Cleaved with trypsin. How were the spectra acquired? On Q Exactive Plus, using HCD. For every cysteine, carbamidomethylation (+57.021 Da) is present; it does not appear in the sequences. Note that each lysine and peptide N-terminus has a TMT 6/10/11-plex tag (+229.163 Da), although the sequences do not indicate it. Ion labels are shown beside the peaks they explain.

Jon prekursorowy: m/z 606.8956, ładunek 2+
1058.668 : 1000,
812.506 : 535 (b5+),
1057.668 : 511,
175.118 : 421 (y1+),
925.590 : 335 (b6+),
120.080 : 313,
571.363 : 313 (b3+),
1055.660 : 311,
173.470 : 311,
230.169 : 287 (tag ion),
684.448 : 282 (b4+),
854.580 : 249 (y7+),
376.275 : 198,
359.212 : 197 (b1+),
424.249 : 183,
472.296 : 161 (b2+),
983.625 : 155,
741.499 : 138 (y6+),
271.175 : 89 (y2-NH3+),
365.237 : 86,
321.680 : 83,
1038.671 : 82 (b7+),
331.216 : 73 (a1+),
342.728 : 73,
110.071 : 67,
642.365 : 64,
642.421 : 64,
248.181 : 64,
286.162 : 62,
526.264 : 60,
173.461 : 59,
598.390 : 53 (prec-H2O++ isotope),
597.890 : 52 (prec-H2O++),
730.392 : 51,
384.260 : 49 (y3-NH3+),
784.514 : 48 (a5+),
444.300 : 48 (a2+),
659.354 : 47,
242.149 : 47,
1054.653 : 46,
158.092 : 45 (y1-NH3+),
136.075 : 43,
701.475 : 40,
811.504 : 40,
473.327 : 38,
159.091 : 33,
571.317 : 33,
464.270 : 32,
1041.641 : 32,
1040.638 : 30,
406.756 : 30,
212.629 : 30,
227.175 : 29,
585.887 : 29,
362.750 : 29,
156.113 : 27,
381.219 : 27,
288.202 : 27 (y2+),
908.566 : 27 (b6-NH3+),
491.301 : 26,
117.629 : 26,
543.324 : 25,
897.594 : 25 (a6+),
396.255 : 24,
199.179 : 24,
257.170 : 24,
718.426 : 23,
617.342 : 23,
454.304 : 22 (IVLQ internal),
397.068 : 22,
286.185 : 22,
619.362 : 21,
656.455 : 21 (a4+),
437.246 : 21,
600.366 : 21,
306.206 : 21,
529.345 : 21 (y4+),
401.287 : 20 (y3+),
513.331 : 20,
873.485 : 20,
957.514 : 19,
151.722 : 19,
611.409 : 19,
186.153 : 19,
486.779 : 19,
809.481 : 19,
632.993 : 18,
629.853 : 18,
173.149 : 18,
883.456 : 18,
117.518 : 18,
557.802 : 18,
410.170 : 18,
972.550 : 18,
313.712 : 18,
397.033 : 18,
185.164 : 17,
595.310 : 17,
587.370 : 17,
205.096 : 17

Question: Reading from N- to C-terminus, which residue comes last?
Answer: R (arginine).

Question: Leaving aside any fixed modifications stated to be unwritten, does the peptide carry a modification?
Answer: No modification to report.

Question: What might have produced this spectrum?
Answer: EIVLQLIR
Estimated probability: 0.99

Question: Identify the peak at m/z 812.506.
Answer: m/z 812.506, ion b5+, the first 5 residues (EIVLQ), charge 1+.

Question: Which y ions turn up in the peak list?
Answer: y1, y2, y3, y4, y6 and y7.

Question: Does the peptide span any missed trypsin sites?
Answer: No missed cleavages.